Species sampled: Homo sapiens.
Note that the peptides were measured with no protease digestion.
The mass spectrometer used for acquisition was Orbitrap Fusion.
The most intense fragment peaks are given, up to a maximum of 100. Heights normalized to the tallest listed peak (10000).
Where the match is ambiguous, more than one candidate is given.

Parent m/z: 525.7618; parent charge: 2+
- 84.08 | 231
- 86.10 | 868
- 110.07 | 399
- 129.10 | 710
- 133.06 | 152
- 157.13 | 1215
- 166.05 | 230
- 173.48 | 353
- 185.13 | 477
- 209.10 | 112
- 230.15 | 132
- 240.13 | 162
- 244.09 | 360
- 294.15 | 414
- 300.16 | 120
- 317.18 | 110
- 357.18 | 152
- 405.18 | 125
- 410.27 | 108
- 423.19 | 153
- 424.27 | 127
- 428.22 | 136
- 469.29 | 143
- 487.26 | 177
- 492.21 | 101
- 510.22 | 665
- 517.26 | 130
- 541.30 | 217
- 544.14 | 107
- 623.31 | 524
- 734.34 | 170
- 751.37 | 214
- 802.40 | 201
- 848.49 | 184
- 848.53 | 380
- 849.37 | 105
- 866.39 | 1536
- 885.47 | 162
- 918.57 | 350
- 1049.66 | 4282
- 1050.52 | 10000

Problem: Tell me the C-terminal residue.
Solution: M, that is, methionine.

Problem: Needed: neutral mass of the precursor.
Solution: By the relation M = (m/z − 1.00728) × 2, M is 1049.509 Da.

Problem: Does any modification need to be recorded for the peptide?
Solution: Affirmative: oxidation on M9.

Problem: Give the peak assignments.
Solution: precursor (1050.52), y7 (866.39), a2 (157.13), imm L/I (86.10), y4 (510.22), y5 (623.31), b2 (185.13), y2 (294.15), imm K-NH3 (84.08), y1 (166.05), b5 (541.30), y6 (751.37), y7-CH4SO (802.40), y6-NH3 (734.34), b8 (885.47), y3 (423.19), internal LDQ (357.18), b4 (428.22), y2-CH4SO (230.15), y3-H2O (405.18), b3 (300.16), y7-NH3 (849.37), y4-H2O (492.21)

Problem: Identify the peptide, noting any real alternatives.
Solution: ALDQLSEKM(+15.99)
Probability correct: 99%

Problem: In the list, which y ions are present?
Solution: y1, y2, y3, y4, y5, y6 and y7.

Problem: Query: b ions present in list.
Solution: b2, b3, b4, b5 and b8.

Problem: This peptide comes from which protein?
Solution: Centromere protein F (CENPF, P49454), residues 1976 to 1984.

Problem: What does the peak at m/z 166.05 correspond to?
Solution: The ion at m/z 166.05 is y1, corresponding to the last residue (M), charge 1+.